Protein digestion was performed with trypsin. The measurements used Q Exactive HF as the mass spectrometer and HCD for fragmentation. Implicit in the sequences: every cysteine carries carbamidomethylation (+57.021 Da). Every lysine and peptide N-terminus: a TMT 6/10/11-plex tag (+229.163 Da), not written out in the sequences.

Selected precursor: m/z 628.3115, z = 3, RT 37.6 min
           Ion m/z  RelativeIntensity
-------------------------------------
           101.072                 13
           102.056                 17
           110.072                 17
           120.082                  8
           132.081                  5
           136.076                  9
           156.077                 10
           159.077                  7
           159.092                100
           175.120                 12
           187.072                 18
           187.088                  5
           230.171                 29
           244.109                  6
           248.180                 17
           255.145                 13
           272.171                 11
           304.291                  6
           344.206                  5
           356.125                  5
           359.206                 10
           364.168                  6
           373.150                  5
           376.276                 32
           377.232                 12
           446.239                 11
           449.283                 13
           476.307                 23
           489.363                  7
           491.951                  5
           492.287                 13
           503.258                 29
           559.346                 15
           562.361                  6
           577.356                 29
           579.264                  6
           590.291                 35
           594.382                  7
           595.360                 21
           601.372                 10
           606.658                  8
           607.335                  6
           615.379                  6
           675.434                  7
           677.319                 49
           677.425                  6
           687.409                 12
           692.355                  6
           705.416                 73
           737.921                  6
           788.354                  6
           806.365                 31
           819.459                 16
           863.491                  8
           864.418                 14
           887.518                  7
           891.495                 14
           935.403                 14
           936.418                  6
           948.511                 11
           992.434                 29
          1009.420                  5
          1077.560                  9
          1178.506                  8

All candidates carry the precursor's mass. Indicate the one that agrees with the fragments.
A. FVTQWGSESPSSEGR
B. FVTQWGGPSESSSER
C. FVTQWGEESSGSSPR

C - FVTQWGEESSGSSPR. The b and y ions that match come to 10 for A, 10 for B and 18 for C.

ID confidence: firm, 99%
Peaks accounted for:
  101.072 immonium Q
  102.056 immonium E
  120.082 immonium F
  159.077 internal GE-CO
  159.092 immonium W
  175.120 y1
  187.072 internal GE
  230.171 intact tag
  244.109 internal WG
  255.145 y2-NH3
  272.171 y2
  359.206 y3
  373.150 internal WGE
  377.232 b1
  446.239 y4
  476.307 b2
  503.258 y5
  559.346 b3-H2O
  577.356 b3
  590.291 y6
  677.319 y7
  687.409 b4-H2O
  705.416 b4
  788.354 y8-H2O
  806.365 y8
  891.495 b5
  935.403 y9
  948.511 b6
  992.434 y10
  1077.560 b7
  1178.506 y11